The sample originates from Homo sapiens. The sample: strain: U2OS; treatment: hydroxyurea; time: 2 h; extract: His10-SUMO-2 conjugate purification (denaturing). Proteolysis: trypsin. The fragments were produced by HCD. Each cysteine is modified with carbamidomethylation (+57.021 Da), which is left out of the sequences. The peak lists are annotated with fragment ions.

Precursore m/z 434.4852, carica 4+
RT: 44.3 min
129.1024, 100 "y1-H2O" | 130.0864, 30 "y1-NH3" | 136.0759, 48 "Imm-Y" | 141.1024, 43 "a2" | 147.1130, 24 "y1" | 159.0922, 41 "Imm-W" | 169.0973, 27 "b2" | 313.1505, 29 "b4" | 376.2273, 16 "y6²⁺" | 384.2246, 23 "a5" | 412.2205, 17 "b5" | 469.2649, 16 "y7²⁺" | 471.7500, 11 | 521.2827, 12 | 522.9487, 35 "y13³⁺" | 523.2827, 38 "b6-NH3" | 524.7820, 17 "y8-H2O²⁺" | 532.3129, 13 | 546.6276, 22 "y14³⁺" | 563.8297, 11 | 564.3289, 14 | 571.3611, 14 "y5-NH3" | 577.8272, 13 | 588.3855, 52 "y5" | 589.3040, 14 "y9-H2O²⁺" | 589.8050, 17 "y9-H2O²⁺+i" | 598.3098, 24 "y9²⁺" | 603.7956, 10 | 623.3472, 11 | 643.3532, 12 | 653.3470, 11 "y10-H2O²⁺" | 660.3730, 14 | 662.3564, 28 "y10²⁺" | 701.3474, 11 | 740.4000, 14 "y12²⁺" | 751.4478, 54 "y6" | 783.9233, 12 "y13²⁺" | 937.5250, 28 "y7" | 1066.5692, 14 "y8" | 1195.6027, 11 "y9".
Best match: PASGVKEEWYARITK (prob. 0.99)
Modifications: none
Molecular formula: C79H123N21O23
Intensity explained: 86%
Backbone bonds with an ion: 11 of 14
Observed mass: 1733.912 Da
Residues whose order the peaks leave open: A11-T14